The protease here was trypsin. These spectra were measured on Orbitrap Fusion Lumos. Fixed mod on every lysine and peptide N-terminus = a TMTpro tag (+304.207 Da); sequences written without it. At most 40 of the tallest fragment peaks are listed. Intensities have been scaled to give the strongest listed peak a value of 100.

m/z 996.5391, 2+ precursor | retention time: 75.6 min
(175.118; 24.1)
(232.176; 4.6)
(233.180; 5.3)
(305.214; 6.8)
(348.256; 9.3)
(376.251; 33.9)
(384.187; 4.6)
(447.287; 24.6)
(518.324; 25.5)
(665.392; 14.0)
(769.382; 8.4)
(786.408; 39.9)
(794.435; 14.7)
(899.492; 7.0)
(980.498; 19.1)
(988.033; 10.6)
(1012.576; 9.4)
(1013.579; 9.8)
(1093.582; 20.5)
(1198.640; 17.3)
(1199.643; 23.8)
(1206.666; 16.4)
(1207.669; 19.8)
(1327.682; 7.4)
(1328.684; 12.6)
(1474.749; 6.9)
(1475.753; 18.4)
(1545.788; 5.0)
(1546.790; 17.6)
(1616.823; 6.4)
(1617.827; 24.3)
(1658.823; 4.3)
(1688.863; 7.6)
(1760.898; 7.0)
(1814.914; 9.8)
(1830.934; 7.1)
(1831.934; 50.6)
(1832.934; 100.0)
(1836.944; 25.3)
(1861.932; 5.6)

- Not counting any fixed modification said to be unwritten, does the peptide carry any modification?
  None to report.

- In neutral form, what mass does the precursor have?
  1991.064 Da, i.e. (m/z − 1.00728) × 2.

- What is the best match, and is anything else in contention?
  AAAFEGELIPASQIDR
Certainty: high, 99%
Alternatives: none close

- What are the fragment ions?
  175.118 -> y1 | 305.214 -> whole tag | 348.256 -> a1 | 376.251 -> b1 | 384.187 -> internal-PASQ | 447.287 -> b2 | 518.324 -> b3 | 665.392 -> b4 | 769.382 -> y7-NH3 | 786.408 -> y7 | 794.435 -> b5 | 899.492 -> y8 | 980.498 -> b7 | 1012.576 -> y9 | 1013.579 -> y9 iso1 | 1093.582 -> b8 | 1198.640 -> y11 | 1199.643 -> y11 iso1 | 1206.666 -> b9 | 1207.669 -> b9 iso1 | 1327.682 -> y12 | 1474.749 -> y13 | 1545.788 -> y14 | 1616.823 -> y15

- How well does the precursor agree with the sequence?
  Error -0.6 ppm vs. calculated m/z 996.5397.

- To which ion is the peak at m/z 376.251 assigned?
  Identity of m/z 376.251: b1 - the first residue (A), charge 1+.

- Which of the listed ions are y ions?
  y1, y7, y8, y9, y11, y12, y13, y14 and y15.

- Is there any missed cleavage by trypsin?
  It has none.